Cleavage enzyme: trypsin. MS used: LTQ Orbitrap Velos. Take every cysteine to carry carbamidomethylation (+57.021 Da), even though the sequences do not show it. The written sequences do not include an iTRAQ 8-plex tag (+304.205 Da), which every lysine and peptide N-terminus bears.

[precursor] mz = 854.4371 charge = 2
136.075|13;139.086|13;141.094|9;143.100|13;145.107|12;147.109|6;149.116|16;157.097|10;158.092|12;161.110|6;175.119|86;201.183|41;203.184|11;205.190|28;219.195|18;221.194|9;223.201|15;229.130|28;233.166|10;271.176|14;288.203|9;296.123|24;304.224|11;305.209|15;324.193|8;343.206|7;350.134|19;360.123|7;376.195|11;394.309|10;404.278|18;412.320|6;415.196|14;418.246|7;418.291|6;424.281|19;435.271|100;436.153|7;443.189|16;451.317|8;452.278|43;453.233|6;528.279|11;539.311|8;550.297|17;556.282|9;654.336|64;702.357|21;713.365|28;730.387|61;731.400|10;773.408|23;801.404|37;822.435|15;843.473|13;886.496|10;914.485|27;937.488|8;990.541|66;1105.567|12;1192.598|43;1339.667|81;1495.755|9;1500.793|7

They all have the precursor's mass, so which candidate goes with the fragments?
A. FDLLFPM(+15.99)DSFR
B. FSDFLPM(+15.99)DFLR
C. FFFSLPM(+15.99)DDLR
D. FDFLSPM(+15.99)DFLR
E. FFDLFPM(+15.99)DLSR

FSDFLPM(+15.99)DFLR (B).

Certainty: confident
Peaks accounted for: {"y3": 435.27, "y1": 175.12, "y8-CH4SO": 990.54, "b3": 654.34, "y6-CH4SO": 730.39, "b1": 452.28, "y10-CH4SO": 1192.60, "b4": 801.40, "b5": 914.49, "a4": 773.41, "a1": 424.28, "int SDF": 350.13, "y4": 550.30, "p-CH4SO²⁺": 822.44, "whole tag": 305.21, "y2-NH3": 271.18, "y7-CH4SO": 843.47, "y9-CH4SO": 1105.57, "y1-NH3": 158.09, "a5": 886.50, "y2": 288.20, "b2": 539.31, "y3-NH3": 418.25, "int PM(+15.99)D": 360.12}